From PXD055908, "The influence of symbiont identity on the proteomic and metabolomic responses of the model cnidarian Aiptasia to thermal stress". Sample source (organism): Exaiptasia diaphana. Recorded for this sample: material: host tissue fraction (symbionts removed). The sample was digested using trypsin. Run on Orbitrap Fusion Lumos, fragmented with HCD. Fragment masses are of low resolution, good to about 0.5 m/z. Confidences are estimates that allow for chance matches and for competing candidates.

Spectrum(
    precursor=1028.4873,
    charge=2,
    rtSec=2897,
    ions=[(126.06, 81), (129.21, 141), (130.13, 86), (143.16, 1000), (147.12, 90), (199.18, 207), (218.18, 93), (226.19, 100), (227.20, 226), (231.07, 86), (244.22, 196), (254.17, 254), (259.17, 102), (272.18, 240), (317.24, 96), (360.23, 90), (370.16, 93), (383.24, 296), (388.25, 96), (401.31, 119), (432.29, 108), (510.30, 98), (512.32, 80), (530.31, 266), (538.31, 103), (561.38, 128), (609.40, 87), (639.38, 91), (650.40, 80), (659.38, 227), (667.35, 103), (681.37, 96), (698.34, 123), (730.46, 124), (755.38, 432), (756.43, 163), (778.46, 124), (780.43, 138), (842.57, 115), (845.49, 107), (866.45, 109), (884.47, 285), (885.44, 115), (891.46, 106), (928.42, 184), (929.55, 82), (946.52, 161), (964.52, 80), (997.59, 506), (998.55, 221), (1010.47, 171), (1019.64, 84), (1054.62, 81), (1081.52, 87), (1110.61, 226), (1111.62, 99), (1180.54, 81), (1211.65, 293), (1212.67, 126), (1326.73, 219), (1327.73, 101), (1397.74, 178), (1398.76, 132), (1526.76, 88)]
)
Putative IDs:
1. [Carbamidomethyl]-LTEEEADTILEGHEDVAK (prob. 70%)
Peak labels: 143.16 a1; 997.59 y9; 755.38 y7; 383.24 b3-H2O; 1211.65 y11; 884.47 y8; 530.31 b4; 254.17 b2-H2O; 272.18 b2; 659.38 b5; 1110.61 y10; 998.55 y9 M+1; 1326.73 y12; 244.22 a2; 928.42 b8-H2O; 1397.74 y13; 756.43 y7 M+1; 946.52 b8; 129.21 y1-H2O; 1398.76 y13 M+1; 561.38 y5; 1212.67 y11 M+1; 730.46 b6; 698.34 y6; 401.31 b3; 885.44 y8 M+1; 866.45 y8-H2O; 432.29 y4; 845.49 b7; 1327.73 y12 M+1; 1111.62 y10 M+1; 317.24 y3; 681.37 y6-NH3; 218.18 y2; 147.12 y1; 1526.76 y14; 1019.64 prec-H2O^2; 929.55 b8-H2O M+1; 512.32 b4-H2O